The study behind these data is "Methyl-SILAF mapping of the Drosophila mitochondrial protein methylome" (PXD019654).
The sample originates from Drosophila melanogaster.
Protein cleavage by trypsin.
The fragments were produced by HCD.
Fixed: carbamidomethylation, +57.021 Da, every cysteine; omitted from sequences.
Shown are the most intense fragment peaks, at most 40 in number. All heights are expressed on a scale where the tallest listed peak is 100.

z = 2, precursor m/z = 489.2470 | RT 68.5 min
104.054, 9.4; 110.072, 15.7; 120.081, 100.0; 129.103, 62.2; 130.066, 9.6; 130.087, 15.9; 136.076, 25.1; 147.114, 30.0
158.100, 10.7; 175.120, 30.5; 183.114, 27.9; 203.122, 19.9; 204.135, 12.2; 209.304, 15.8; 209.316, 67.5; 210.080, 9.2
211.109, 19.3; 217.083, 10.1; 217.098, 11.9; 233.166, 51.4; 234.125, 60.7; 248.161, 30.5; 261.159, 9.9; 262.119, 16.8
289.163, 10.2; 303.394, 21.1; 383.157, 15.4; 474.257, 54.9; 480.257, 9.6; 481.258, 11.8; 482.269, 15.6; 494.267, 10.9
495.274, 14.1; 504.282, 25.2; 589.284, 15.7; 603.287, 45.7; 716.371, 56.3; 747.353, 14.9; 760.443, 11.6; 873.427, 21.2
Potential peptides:
1) NFLNAENR	0.95
Modified residues: none; Matched intensity: 31%; Bond coverage: 4 of 7; Source protein: NADH dehydrogenase [ubiquinone] 1 alpha subcomplex assembly factor 3 (NdufAF3, Q9W1H9); Location: 156-163; Taxon: Drosophila melanogaster; Observed mass: 976.479 Da; Specificity: one end was not made by the enzyme
Ions assigned:
104.054, 9.4 (n/a); 110.072, 15.7 (n/a); 120.081, 100.0 (F immonium); 129.103, 62.2 (n/a); 130.066, 9.6 (n/a); 130.087, 15.9 (n/a); 136.076, 25.1 (n/a); 147.114, 30.0 (n/a)
158.100, 10.7 (n/a); 175.120, 30.5 (y1); 183.114, 27.9 (n/a); 203.122, 19.9 (n/a); 204.135, 12.2 (n/a); 209.304, 15.8 (n/a); 209.316, 67.5 (n/a); 210.080, 9.2 (n/a)
211.109, 19.3 (n/a); 217.083, 10.1 (n/a); 217.098, 11.9 (n/a); 233.166, 51.4 (n/a); 234.125, 60.7 (a2); 248.161, 30.5 (n/a); 261.159, 9.9 (n/a); 262.119, 16.8 (b2)
289.163, 10.2 (y2); 303.394, 21.1 (n/a); 383.157, 15.4 (n/a); 474.257, 54.9 (n/a); 480.257, 9.6 (n/a); 481.258, 11.8 (n/a); 482.269, 15.6 (n/a); 494.267, 10.9 (n/a)
495.274, 14.1 (n/a); 504.282, 25.2 (n/a); 589.284, 15.7 (n/a); 603.287, 45.7 (y5); 716.371, 56.3 (y6); 747.353, 14.9 (n/a); 760.443, 11.6 (n/a); 873.427, 21.2 (n/a)